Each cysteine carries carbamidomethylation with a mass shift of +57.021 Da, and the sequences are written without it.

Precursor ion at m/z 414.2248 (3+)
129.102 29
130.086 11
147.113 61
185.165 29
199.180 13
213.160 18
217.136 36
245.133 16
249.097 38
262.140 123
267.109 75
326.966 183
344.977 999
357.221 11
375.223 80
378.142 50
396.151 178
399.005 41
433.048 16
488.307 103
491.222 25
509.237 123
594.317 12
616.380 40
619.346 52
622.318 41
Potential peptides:
1. EHELIMLLDK (near certain, 99%)
Modified residues: none | Bonds covered: 8 of 9 | Observed mass: 1239.653 Da | Stretches of unproven order: E1-H2
Peak labels: 129.10 is y1-H2O | 130.09 is y1-NH3 | 147.11 is y1 | 249.10 is b2-H2O | 262.14 is y2 | 267.11 is b2 | 375.22 is y3 | 378.14 is b3-H2O | 396.15 is b3 | 488.31 is y4 | 491.22 is b4-H2O | 509.24 is b4 | 619.35 is y5 | 622.32 is b5

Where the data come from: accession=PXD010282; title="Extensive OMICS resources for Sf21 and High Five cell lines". The study's record names Spodoptera frugiperda and Trichoplusia ni. Sample details: strain: High Five; material: cells; extract: tryptic peptides, high pH reversed-phase prefractionated; method: MaxQuant Andromeda peak list, HCD FTMS. The digesting enzyme was trypsin. Processing: isotope clusters collapsed and converted to charge 1; other peaks left as measured.